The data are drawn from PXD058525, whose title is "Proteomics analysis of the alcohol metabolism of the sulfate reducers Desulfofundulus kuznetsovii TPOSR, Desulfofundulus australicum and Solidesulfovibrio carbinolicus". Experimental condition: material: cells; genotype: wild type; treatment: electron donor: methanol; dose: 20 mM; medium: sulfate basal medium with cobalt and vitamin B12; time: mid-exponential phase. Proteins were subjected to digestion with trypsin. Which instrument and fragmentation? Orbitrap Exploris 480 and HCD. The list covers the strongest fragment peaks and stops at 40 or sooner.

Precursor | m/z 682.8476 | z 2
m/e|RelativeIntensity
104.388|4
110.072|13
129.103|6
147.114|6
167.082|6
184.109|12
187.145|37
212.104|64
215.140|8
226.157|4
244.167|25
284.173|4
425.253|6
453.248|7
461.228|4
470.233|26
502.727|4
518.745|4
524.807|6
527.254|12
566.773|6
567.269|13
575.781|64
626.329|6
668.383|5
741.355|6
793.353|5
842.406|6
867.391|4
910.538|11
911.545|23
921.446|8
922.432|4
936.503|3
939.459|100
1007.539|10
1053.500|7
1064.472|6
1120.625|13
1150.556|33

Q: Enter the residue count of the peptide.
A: A total of 12 residues.

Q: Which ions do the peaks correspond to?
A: 147.114 = y1, 284.173 = y2, 626.329 = y5, 741.355 = y6, 842.406 = y7, 939.459 = y8, 470.233 = y8^2, 1053.500 = y9, 527.254 = y9^2, 1150.556 = y10, 575.781 = y10^2, 215.140 = b2, 129.103 = y1-H2O, 921.446 = y8-H2O, 922.432 = y8-NH3, 461.228 = y8-H2O^2, 518.745 = y9-NH3^2, 566.773 = y10-H2O^2, 567.269 = y10-NH3^2, 187.145 = a2, 184.109 = internal PN-CO, 212.104 = internal PN, 110.072 = imm H

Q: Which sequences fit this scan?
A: TIPNPTDENVHK
Posterior probability: 99%

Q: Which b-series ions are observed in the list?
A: b2.

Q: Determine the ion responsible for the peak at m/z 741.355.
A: The ion y6 accounts for m/z 741.355: the last 6 residues (DENVHK), charge 1+.